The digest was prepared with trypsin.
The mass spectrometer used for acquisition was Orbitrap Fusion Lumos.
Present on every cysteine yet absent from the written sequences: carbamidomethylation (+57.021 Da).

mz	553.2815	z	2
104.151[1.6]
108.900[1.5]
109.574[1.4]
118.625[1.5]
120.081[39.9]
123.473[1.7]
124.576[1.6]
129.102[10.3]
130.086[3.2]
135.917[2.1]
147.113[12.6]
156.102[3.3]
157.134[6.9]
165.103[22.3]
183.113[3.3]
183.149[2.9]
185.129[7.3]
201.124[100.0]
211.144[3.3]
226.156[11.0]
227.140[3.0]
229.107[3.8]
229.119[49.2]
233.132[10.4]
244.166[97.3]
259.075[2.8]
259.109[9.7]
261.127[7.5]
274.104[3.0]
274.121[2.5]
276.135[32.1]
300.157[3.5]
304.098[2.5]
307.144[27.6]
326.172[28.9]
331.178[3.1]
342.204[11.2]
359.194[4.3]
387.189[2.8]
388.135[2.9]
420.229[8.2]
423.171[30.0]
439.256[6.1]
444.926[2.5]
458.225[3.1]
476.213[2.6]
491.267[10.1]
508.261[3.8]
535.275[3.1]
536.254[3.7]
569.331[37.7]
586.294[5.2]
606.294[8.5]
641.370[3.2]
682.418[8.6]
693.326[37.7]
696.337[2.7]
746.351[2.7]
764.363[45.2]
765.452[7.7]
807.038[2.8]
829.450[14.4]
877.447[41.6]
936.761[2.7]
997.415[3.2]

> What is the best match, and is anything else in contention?
DILASDALCK (99%)

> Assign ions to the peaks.
129.10	y1-H2O
130.09	y1-NH3
147.11	y1
157.13	LA-CO internal
185.13	LA internal
201.12	a2
229.12	b2
274.10	ASD internal
274.12	LC internal
300.16	DAL internal
307.14	y2
342.20	b3
387.19	LASD internal
420.23	y3
491.27	y4
606.29	y5
693.33	y6
746.35	y7-H2O
764.36	y7
877.45	y8
Probable co-eluting peptide: FQM[Oxidation]IPLDPK, charge 2, m/z 552.79; its peaks: y2 244.17, b2 276.14, y3 359.19, b3 423.17, b4 536.25, y5 569.33, y6 682.42, y7 829.45